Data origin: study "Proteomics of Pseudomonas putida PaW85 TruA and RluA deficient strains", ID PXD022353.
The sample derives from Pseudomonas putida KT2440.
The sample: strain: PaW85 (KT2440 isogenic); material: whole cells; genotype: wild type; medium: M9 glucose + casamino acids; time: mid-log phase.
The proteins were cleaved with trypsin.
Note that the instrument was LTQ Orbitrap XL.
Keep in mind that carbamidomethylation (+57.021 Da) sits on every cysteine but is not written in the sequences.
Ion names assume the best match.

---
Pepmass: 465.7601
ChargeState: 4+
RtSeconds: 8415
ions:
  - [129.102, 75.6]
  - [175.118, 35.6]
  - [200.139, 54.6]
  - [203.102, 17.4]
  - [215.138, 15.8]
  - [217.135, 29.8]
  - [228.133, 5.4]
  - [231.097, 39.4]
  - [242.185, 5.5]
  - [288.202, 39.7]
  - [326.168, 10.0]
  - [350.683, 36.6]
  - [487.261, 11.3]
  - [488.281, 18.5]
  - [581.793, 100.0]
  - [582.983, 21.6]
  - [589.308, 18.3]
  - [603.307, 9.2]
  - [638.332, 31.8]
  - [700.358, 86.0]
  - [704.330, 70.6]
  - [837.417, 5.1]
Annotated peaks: y1+ (175.12), internal TE-CO (203.10), b2+ (215.14), internal TE (231.10), internal LK (242.19), y2+ (288.20), b3-H2O+ (326.17), y6++ (350.68), y4+ (488.28), y10++ (581.79), y15+++ (582.98), y5+ (603.31), y11++ (638.33), y6+ (700.36), y7+ (837.42)
Rank 1: ITELKLPLDHPDEALR
Confidence: high, 99%
Chemical formula: C83H138N22O26
Mass error: -2.1 ppm
Bond coverage: 10 of 15
Organism: Pseudomonas putida
Precursor neutral mass: 1859.011 Da